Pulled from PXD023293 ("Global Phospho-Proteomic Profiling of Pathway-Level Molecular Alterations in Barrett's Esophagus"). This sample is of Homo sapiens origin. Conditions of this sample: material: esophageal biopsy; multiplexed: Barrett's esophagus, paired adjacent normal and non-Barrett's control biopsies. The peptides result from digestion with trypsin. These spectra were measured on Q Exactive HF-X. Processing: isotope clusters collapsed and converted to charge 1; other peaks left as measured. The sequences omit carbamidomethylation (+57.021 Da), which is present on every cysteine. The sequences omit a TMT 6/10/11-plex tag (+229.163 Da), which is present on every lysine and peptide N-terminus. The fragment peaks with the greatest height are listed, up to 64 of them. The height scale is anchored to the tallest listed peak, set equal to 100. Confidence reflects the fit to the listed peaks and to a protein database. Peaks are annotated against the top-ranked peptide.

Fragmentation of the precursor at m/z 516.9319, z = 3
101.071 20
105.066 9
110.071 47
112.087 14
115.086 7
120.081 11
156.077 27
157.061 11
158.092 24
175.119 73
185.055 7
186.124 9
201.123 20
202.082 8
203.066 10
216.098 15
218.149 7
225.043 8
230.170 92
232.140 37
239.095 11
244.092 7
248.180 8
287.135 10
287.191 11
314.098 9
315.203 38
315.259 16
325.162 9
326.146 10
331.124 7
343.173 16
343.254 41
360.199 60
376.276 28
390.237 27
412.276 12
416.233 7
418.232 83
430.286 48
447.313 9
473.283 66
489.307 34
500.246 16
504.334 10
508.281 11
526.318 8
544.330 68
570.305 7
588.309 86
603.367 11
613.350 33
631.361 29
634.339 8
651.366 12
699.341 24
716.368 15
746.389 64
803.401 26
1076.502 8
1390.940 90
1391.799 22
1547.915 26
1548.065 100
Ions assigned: tag ion at 230.170, y5 at 588.309, y1 at 175.119, b3 at 544.330, y4 at 473.283, b5 at 746.389, y3 at 360.199, b2 at 430.286, b1 at 343.254, y2 at 232.140, b4-H2O at 613.350, b4 at 631.361, y7 at 803.401, y6-NH3 at 699.341, y1-NH3 at 158.092, Imm-Q at 101.071, a1 at 315.259, y3-NH3 at 343.173, y6 at 716.368, int(SQ) at 216.098, Imm-R-NH3 at 112.087, b2-H2O at 412.276, a4 at 603.367, int(SD) at 203.066, int(SN) at 202.082, b8 at 1076.502, b3-H2O at 526.318, y5-H2O at 570.305, int(SD-H2O) at 185.055, int(DSQ) at 331.124, int(QD) at 244.092
Peptide call: LSNSDSQDIQGR (prob. 0.99)
Monoisotopic mass: 1547.7743 Da | Bonds covered: 11 of 11 | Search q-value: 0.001 | Protein's organism: Homo sapiens | Order not shown by the fragments: none